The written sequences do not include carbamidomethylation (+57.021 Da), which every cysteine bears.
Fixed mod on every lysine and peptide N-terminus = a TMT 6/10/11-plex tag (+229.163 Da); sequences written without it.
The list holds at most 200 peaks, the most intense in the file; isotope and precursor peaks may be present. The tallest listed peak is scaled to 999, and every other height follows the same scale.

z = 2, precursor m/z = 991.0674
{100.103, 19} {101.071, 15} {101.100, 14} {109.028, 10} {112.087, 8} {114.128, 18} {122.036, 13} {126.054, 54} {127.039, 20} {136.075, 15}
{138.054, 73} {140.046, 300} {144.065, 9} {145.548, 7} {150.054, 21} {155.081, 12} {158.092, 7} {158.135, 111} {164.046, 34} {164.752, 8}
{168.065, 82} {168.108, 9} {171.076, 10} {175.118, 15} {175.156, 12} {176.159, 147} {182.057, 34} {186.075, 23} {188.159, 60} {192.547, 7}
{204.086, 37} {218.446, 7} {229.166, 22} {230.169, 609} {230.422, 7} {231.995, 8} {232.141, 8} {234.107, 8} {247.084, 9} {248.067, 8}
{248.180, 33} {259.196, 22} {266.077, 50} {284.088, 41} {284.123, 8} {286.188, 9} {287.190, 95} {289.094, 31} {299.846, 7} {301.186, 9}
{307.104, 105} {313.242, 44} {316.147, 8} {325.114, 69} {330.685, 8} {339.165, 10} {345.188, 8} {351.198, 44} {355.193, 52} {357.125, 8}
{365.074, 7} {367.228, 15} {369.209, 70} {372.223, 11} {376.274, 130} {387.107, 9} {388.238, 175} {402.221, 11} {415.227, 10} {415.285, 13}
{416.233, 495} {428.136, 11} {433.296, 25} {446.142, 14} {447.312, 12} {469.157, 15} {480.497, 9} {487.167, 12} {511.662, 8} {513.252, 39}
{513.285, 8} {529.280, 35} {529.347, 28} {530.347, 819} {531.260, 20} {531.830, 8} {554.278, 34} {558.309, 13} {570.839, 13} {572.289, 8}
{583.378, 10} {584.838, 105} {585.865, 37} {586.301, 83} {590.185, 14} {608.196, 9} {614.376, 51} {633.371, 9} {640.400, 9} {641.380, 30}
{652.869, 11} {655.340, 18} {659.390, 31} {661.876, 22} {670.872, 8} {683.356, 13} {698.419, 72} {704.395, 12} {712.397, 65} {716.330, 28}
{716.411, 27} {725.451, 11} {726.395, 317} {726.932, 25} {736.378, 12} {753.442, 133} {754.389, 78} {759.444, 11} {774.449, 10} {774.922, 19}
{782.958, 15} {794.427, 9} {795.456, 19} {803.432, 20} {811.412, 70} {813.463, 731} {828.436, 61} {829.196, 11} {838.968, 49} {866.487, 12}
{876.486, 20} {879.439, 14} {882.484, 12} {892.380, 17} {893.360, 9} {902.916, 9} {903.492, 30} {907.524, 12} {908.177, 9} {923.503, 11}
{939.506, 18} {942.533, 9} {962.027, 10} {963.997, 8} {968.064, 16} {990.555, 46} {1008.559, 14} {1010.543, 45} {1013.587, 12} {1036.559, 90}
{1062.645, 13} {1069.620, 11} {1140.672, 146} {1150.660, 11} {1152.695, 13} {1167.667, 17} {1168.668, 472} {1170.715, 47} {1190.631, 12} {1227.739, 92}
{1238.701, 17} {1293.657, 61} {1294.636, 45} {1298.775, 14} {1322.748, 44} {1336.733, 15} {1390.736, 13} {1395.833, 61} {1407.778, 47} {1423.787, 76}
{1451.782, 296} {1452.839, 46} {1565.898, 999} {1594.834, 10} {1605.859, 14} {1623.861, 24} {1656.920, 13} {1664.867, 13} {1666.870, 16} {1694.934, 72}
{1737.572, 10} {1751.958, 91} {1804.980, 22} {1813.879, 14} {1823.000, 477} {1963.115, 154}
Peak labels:
376.274	y1 +K
433.296	y2 +G
530.347	y3 +P
659.390	y4 +E
716.411	y5 +G
813.463	y6 +P
1170.715	y7 +K
585.865	y7++
1227.739	y8 +G
614.376	y8++
1298.775	y9 +A
1395.833	y10 +P
698.419	y10++
1452.839	y11 +G
726.932	y11++
1565.898	y12 +P[Oxidation]
1694.934	y13 +E
287.190	b1 +G
416.233	b2 +E
529.280	b3 +P[Oxidation]
586.301	b4 +G
683.356	b5 +P
754.389	b6 +A
811.412	b7 +G
1168.668	b8 +K
584.838	b8++
1322.748	b10 +PG
661.876	b10++
1451.782	b11 +E
726.395	b11++
774.922	b12++ +P
1605.859	b13 +G
803.432	b13++
415.285	y2-H2O
641.380	y4-H2O
795.456	y6-H2O
774.449	y12-H2O++
838.968	y13-H2O++
736.378	b6-H2O
1150.660	b8-H2O
652.869	b10-H2O++
794.427	b13-H2O++
259.196	a1
388.238	a2
558.309	a4
1140.672	a8
1423.787	a11
155.081	GP internal
171.076	P[Oxidation]G internal
284.123	PGE internal
339.165	P[Oxidation]GPA internal
583.378	PAGK internal
753.442	P[Oxidation]GPAGK internal
230.169	whole tag
Interpretation: GEP[Oxidation]GPAGKPGEPGK - probable
Error: -2.3 ppm
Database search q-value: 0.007
From protein: Uncharacterized protein (NEMVEDRAFT_v1g205488, A7S1U6)
Position in protein: 262-275
Organism: Nematostella vectensis
Measured neutral mass: 1980.120 Da

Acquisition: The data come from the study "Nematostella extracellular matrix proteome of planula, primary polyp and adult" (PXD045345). The biological source of the sample is Nematostella vectensis. Recorded for this sample: material: decellularized mesoglea (extracellular matrix). For digestion, trypsin was used. Spectrometer: Q Exactive.